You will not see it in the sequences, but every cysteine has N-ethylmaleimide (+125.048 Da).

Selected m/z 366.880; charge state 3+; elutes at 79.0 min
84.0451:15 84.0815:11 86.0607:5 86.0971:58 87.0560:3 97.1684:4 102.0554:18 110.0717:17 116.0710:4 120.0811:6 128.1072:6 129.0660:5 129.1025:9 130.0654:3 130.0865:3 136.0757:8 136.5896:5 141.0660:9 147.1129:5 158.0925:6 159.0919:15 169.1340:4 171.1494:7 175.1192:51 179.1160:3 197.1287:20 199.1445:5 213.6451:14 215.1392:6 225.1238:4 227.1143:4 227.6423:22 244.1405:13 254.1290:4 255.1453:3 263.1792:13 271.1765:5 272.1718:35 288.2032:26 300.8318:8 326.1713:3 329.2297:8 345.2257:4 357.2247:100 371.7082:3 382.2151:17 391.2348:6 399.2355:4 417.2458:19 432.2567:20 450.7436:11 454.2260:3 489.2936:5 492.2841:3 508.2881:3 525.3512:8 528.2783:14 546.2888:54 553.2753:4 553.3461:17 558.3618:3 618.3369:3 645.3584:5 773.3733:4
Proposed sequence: SRIPVEELR - almost certain, 99%
Mods: none | Elemental formula: C47H83N15O15 | Theoretical neutral mass: 1097.6193 Da | Explained intensity: 61% | Bonds covered: 7 of 8 | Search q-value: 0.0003 | Taxon: Drosophila melanogaster | Order not shown by the fragments: S1-R2
Peak labels: immonium E-H2O = 84.0451, immonium L/I = 86.0971, immonium E = 102.0554, y1-NH3 = 158.0925, internal PV-CO = 169.1340, y1 = 175.1192, b3++ = 179.1160, internal PV = 197.1287, b2-NH3 = 227.1143, b4++ = 227.6423, b2 = 244.1405, y2-NH3 = 271.1765, y2 = 288.2032, internal PVE = 326.1713, a3 = 329.2297, b3 = 357.2247, y6++ = 371.7082, y3-H2O = 399.2355, y3 = 417.2458, a5 = 525.3512, y4-H2O = 528.2783, y4 = 546.2888, b5 = 553.3461, y5 = 645.3584

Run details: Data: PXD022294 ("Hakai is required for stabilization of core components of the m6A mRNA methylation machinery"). The sample originates from Drosophila melanogaster. Recorded for this sample: strain: S2R+; material: cells; genotype: control knockdown (lacZ dsRNA). Enzymatic digestion was performed using trypsin. The instrument in this experiment was Q Exactive Plus; ions were fragmented by HCD.